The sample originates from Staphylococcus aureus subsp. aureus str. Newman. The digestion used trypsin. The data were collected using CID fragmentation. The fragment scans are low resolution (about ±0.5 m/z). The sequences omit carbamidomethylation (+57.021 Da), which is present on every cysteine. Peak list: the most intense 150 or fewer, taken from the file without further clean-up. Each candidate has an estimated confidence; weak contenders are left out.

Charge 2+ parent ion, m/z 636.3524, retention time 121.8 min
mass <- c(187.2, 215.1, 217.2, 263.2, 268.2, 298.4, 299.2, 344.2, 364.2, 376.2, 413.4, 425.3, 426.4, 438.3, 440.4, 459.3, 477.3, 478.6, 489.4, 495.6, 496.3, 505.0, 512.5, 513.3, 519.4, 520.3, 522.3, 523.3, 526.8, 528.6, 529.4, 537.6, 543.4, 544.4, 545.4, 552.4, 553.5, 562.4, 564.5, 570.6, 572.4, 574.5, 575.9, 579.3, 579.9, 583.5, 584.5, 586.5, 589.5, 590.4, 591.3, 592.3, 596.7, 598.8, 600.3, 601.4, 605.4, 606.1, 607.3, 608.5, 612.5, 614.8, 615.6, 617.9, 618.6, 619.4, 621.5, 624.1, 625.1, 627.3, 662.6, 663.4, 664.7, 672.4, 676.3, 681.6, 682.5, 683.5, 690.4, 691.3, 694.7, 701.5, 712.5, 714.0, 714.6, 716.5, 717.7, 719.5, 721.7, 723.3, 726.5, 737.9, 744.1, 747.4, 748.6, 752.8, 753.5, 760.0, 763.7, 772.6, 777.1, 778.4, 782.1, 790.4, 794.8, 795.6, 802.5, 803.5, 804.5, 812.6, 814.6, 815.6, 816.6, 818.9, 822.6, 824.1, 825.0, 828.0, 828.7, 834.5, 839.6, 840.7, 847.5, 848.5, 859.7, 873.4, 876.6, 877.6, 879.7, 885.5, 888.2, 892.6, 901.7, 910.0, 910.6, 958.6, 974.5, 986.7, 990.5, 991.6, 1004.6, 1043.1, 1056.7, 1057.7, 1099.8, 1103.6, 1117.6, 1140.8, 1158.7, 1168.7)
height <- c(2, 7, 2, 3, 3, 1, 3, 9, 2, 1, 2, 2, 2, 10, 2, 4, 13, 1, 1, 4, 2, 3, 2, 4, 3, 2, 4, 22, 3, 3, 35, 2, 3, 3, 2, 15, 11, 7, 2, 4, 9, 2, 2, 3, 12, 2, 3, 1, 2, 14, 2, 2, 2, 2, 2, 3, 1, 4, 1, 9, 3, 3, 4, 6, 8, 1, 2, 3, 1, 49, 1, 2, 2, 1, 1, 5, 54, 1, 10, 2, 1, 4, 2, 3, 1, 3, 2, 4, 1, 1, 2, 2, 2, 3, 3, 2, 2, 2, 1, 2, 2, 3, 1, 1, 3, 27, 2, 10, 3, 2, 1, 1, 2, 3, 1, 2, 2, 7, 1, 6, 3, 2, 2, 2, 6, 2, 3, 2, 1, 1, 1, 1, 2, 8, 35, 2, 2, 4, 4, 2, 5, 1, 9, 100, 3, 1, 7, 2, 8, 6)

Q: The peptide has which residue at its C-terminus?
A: K = lysine.

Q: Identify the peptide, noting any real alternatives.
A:
- LTFDIEDGIIK[+8.0142]	confident, 99%

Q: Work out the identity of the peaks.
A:
a2: 187.2
y2: 268.2
b3-H2O: 344.2
y4: 438.3
b4-H2O: 459.3
b4: 477.3
y9++: 529.4
y5: 553.5
a5: 562.4
b5-H2O: 572.4
y10++: 579.9
b5: 590.4
b5 13C: 591.3
prec-H2O++: 627.3
y6: 682.5
y6 13C: 683.5
b6-H2O: 701.5
b6: 719.5
y7: 795.6
b7: 834.5
y8: 910.6
b9-H2O: 986.7
b9: 1004.6
y9: 1057.7
b10: 1117.6
y10: 1158.7

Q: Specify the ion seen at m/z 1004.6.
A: The identity of the m/z 1004.6 peak is b9: the first 9 residues (LTFDIEDGI), charge 1+.

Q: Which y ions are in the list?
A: y2, y4, y5, y6, y7, y8, y9 and y10.

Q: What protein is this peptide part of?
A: Nitrogen fixation protein NifU homolog (nifU, A0A0H3K7P3), residues 47 to 57.